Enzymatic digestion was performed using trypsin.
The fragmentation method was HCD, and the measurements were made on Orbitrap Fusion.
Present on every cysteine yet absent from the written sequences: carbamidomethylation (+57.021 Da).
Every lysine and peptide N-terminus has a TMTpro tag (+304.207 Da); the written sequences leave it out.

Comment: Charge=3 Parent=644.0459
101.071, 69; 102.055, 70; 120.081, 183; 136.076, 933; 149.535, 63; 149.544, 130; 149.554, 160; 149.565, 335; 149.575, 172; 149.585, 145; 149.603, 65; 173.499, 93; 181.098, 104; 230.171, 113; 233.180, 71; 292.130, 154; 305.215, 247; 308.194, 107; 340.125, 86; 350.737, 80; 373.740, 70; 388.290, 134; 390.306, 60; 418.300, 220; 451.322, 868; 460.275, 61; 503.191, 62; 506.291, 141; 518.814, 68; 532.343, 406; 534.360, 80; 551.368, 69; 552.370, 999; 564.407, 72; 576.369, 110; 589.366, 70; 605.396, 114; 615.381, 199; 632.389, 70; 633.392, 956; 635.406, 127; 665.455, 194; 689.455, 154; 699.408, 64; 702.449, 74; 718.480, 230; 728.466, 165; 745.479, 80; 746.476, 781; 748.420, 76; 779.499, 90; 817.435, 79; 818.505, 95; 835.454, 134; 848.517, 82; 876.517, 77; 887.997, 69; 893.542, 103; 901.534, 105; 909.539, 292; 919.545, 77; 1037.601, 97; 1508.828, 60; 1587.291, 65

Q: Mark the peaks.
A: 451.322 -> y1 +K; 552.370 -> y2 +T; 665.455 -> y3 +L; 779.499 -> y4 +N; 893.542 -> y5 +N; 418.300 -> b1 +L; 532.343 -> b2 +N; 633.392 -> b3 +T; 746.476 -> b4 +I; 909.539 -> b5 +Y; 1037.601 -> b6 +Q; 534.360 -> y2-18; 876.517 -> y5-17; 615.381 -> b3-18; 728.466 -> b4-18; 390.306 -> a1; 605.396 -> a3; 718.480 -> a4; 292.130 -> int. YQ; 101.071 -> imm Q; 136.076 -> imm Y; 305.215 -> tag ion

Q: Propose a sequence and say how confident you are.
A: LNTIYQNNLTK (0.99)

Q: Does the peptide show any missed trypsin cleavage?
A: No missed cleavages.